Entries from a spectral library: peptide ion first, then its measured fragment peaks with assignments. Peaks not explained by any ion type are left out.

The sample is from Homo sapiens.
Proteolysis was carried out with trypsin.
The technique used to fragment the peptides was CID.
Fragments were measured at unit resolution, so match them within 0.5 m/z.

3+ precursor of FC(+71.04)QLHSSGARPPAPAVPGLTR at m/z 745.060
> 538.58 15 [y11++]
> 546.28 20 [b4-NH3]
> 557.82 8 [y17+++]
> 563.38 10 [b4]
> 580.05 15 [b10++]
> 616.49 10 [y12++]
> 680.36 15 [y14++]
> 712.62 33 [b13++]
> 767.82 73 [y16++]
> 810.63 11 [y8]
> 836.35 100 [y17++]
> 892.85 42 [y18++]
> 956.85 36 [y19++]
> 1075.76 11 [y11]
> 1076.72 8 [y11 M+1]
> 1158.68 17 [b10]
Match probability: 90%